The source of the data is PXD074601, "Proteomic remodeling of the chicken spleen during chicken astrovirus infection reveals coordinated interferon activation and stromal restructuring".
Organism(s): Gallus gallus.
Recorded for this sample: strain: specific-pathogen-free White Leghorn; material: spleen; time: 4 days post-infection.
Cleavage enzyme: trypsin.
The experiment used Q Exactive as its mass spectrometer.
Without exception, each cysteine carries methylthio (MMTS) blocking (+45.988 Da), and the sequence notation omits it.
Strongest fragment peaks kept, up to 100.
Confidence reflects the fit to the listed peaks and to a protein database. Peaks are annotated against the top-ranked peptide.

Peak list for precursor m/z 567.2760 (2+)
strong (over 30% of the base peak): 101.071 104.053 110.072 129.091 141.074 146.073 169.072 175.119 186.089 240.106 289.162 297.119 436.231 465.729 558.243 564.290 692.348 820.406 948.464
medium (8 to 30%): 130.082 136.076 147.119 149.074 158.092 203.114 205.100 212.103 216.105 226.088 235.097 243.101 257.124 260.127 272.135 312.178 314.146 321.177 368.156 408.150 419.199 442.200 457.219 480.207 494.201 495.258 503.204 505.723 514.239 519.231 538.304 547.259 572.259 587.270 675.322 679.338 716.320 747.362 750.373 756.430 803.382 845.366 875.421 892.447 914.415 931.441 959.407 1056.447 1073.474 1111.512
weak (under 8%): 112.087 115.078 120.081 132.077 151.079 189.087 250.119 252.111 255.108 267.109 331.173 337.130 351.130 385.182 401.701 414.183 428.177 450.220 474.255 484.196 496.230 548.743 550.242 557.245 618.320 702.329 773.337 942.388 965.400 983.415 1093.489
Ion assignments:
- y1 +R, 175.119
- y2 +N, 289.162
- y3 +F, 436.231
- y4 +Q, 564.290
- y5 +Q, 692.348
- y6 +Q, 820.406
- y7 +Q, 948.464
- b2 +AN, 186.089
- b3 +Q, 314.146
- y2-NH3, 272.135
- y4-NH3, 547.259
- y5-NH3, 675.322
- y6-NH3, 803.382
- y7-NH3, 931.441
- b3-NH3, 297.119
- a2, 158.092
- internal-QQQ, 385.182
- imm. Q, 101.071
- imm. R-NH3, 112.087
- imm. F, 120.081
Sequence: ANQQQQFNR [99%]
Intensity explained: 40%
Backbone bonds with an ion: 7 of 8
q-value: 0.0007
Protein's organism: Gallus gallus
Cleavage: one end was not made by the enzyme
Order taken from the database: A1-N2